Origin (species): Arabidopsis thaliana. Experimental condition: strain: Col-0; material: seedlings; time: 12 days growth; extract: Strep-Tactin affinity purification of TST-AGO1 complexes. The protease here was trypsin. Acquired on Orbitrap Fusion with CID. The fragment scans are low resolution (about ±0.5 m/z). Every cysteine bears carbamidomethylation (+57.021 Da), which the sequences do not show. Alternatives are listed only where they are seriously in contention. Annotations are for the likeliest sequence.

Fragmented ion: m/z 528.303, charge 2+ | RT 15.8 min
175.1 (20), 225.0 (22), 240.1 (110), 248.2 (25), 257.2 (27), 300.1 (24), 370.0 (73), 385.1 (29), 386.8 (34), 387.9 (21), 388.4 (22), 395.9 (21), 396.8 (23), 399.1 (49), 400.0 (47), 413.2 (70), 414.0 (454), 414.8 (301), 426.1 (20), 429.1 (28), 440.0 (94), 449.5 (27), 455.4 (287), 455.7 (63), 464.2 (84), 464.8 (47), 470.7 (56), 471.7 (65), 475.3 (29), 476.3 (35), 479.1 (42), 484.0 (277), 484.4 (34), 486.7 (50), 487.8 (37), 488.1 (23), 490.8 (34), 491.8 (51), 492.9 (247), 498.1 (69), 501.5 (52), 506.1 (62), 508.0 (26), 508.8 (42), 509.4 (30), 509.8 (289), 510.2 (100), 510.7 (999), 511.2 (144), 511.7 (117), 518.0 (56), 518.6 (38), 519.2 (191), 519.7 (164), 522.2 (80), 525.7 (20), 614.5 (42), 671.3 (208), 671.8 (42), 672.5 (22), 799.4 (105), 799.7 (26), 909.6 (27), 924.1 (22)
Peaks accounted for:
175.1  y1+ +R
388.4  y4+ +AAA
671.3  y7+ +GPE
799.4  y8+ +K
464.2  y9++ +Q
257.2  b2+ +KQ
385.1  b3+ +K
455.4  y9-H2O++
240.1  b2-NH3+
522.2  b5-NH3+
519.2  prec-H2O++
Sequences that fit:
1. KQKGPEAAAR 0.99
Molecular formula: C44H78N16O14; Explained intensity: 19%; Bond coverage: 5 of 9; Neutral mass: 1054.591 Da; Order not fixed by the main ion series: G4-E6